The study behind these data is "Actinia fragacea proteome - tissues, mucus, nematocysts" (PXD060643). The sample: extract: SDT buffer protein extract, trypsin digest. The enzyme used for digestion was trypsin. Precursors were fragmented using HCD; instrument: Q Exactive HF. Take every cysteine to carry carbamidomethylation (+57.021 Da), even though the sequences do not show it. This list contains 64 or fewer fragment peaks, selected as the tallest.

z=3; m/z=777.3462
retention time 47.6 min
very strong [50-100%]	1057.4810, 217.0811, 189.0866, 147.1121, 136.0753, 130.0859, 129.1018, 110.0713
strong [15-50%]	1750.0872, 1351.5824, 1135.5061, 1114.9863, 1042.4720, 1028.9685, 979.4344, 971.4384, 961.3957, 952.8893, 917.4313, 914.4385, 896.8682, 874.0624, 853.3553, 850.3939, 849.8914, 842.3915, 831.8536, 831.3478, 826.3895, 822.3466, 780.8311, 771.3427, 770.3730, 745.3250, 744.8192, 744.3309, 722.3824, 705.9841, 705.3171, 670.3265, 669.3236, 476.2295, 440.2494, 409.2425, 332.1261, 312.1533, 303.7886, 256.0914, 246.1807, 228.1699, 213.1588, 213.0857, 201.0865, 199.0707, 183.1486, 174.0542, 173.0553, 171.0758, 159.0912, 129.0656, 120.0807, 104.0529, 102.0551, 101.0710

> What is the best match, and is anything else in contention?
  TDGDDKPIHSEW[Dioxidation]FTMEYVK 90%

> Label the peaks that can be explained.
129.1018 y1-H2O | 217.0811 b2 | 147.1121 y1 | 136.0753 immonium Y | 1057.4810 y17^2+ | 130.0859 y1-NH3 | 110.0713 immonium H | 189.0866 a2 | 961.3957 b16^2+ | 246.1807 y2 | 1351.5824 y10 | 979.4344 b9 | 850.3939 y13^2+ M+1 | 771.3427 precursor-H2O^3+ | 770.3730 y6 | 822.3466 b14-H2O^2+ | 917.4313 y7 | 120.0807 immonium F | 745.3250 y11^2+ M+1 | 780.8311 b13^2+ | 849.8914 y13^2+ | 102.0551 immonium E | 831.8536 b14^2+ M+1 | 952.8893 b16-NH3^2+ | 104.0529 immonium M | 173.0553 internal DG | 831.3478 b14^2+ | 842.3915 b8 | 744.8192 y11^2+ | 409.2425 y3 | 1114.9863 y18^2+ | 256.0914 b3-H2O | 1135.5061 y8 | 705.3171 y17^3+ | 971.4384 y15^2+ | 199.0707 b2-H2O | 159.0912 immonium W | 669.3236 y5 | 896.8682 b15^2+ | 1028.9685 y16^2+ | 228.1699 y2-H2O